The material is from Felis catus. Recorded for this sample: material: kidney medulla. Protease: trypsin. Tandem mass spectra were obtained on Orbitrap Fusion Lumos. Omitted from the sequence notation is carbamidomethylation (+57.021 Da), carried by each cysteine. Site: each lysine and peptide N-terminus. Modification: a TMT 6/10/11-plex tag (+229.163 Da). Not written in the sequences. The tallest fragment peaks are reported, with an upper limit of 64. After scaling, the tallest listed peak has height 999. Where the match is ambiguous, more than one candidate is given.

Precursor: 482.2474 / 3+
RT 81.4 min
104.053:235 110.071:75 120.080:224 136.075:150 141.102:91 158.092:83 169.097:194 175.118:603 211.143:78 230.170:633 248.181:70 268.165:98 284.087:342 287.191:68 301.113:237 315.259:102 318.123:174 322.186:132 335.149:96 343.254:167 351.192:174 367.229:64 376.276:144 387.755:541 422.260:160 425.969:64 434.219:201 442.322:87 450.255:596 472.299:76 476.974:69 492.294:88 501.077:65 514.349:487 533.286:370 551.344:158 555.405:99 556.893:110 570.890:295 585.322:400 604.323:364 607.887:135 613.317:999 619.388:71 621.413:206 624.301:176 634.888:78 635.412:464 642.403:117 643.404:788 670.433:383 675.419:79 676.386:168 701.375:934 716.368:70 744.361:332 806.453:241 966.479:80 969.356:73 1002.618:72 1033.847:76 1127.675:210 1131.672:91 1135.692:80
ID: GYYMPAVVCR 99%
PTMs: only the fixed ones | Formula: C62[13C]4H102N15[15N]O16S2 | Calculated mass: 1443.7206 Da | Explained intensity: 49% | Bonds covered: 9 of 9 | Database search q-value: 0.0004 | Protein: Secreted phosphoprotein 24 (SPP2, A0ABI8A913) | Order taken from the database: none
Identified fragments:
104.053:235[immonium M] 110.071:75[unknown] 120.080:224[unknown] 136.075:150[immonium Y] 141.102:91[internal PA-CO] 158.092:83[y1-NH3] 169.097:194[internal PA] 175.118:603[y1] 211.143:78[unknown] 230.170:633[cleaved tag] 248.181:70[unknown] 268.165:98[internal PAV] 284.087:342[unknown] 287.191:68[b1] 301.113:237[unknown] 315.259:102[unknown] 318.123:174[y2-NH3] 322.186:132[unknown] 335.149:96[y2] 343.254:167[unknown] 351.192:174[y6^2+] 367.229:64[unknown] 376.276:144[unknown] 387.755:541[unknown] 422.260:160[a2] 425.969:64[unknown] 434.219:201[y3] 442.322:87[unknown] 450.255:596[b2] 472.299:76[unknown] 476.974:69[unknown] 492.294:88[unknown] 501.077:65[unknown] 514.349:487[unknown] 533.286:370[y4] 551.344:158[unknown] 555.405:99[unknown] 556.893:110[unknown] 570.890:295[unknown] 585.322:400[a3] 604.323:364[y5] 607.887:135[unknown] 613.317:999[b3] 619.388:71[unknown] 621.413:206[unknown] 624.301:176[unknown] 634.888:78[unknown] 635.412:464[unknown] 642.403:117[unknown] 643.404:788[unknown] 670.433:383[unknown] 675.419:79[unknown] 676.386:168[unknown] 701.375:934[y6] 716.368:70[a4] 744.361:332[b4] 806.453:241[unknown] 966.479:80[unknown] 969.356:73[unknown] 1002.618:72[unknown] 1033.847:76[unknown] 1127.675:210[unknown] 1131.672:91[unknown] 1135.692:80[unknown]